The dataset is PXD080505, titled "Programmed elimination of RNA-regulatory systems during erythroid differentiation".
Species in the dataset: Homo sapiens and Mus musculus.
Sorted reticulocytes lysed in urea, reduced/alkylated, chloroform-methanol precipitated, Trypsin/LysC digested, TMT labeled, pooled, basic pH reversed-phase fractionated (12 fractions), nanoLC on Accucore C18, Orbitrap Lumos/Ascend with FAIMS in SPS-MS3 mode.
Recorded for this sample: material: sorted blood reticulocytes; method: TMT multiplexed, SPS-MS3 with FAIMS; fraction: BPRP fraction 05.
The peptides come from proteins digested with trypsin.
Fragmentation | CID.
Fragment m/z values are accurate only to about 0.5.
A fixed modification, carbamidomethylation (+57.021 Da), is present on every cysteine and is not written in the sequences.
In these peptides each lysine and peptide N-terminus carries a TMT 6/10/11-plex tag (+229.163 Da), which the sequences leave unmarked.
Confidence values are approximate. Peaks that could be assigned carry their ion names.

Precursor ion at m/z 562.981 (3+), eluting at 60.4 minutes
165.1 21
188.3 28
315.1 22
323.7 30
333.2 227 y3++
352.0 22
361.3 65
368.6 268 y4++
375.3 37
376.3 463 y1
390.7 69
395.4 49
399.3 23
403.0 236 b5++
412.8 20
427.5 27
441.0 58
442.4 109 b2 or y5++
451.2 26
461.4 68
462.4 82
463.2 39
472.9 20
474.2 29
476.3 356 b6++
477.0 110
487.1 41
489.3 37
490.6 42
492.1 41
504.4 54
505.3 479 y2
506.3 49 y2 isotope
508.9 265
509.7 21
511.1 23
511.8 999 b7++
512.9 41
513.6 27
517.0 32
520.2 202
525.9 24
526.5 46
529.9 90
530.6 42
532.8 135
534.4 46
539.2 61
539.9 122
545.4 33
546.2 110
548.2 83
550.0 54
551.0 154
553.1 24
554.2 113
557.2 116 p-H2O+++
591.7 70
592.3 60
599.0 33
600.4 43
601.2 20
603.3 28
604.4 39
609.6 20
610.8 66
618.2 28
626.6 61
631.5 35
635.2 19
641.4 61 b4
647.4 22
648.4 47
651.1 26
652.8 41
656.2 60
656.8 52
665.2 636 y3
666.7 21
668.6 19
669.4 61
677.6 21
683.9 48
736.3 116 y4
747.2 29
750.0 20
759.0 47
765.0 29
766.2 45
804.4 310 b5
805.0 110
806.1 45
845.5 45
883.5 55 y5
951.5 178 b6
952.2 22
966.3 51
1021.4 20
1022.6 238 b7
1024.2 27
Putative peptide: VIQAYFACEK
Reliability: 70%
Could also be: VLQAYFACEK (confidence 30%)